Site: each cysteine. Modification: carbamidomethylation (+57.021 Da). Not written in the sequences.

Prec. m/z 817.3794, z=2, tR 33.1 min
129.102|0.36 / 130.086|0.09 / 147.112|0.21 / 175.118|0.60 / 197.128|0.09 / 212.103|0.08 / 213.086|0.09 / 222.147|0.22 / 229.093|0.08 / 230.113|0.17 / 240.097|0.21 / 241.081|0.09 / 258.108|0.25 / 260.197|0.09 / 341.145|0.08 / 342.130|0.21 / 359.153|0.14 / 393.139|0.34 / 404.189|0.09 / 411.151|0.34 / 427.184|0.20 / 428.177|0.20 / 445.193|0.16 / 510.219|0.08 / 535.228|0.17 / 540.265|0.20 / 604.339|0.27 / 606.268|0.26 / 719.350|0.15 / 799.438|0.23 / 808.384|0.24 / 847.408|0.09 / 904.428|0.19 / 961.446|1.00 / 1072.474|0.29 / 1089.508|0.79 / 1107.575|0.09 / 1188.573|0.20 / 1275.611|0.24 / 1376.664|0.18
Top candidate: QETSVQGGGALAMNDR
Assignment confidence: secure, 99%
PTMs: none
Elemental formula: C64H108N22O26S
Calculated monoisotopic mass: 1632.7526 Da
Precursor error: -5.1 ppm
Share of listed intensity explained: 65%
Bonds covered: 12 of 15
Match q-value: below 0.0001
From protein: Inner nuclear membrane protein Man1 (Lemd3, Q9WU40)
Residues: 313-328
Taxon: Mus musculus
Measured neutral mass: 1632.744 Da
Assignments:
129.102|0.36 ? / 130.086|0.09 ? / 147.112|0.21 ? / 175.118|0.60 y1 / 197.128|0.09 ? / 212.103|0.08 ? / 213.086|0.09 ? / 222.147|0.22 ? / 229.093|0.08 ? / 230.113|0.17 a2 / 240.097|0.21 b2-H2O / 241.081|0.09 b2-NH3 / 258.108|0.25 b2 / 260.197|0.09 ? / 341.145|0.08 b3-H2O / 342.130|0.21 b3-NH3 / 359.153|0.14 b3 / 393.139|0.34 ? / 404.189|0.09 y3 / 411.151|0.34 ? / 427.184|0.20 ? / 428.177|0.20 b4-H2O / 445.193|0.16 ? / 510.219|0.08 ? / 535.228|0.17 y4 / 540.265|0.20 ? / 604.339|0.27 ? / 606.268|0.26 y5 / 719.350|0.15 y6 / 799.438|0.23 ? / 808.384|0.24 parent-H2O++ / 847.408|0.09 y8 / 904.428|0.19 y9 / 961.446|1.00 y10 / 1072.474|0.29 y11-NH3 / 1089.508|0.79 y11 / 1107.575|0.09 ? / 1188.573|0.20 y12 / 1275.611|0.24 y13 / 1376.664|0.18 y14

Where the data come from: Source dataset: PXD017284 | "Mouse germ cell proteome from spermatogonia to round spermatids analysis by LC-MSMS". The biological material was derived from Mus musculus. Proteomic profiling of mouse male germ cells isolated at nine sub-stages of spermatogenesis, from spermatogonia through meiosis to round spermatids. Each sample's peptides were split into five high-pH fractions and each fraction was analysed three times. Sample details: material: male germ cells; fraction: fraction 1. Enzymatic digestion was performed using trypsin. Precursors were fragmented using HCD; instrument: Q Exactive HF.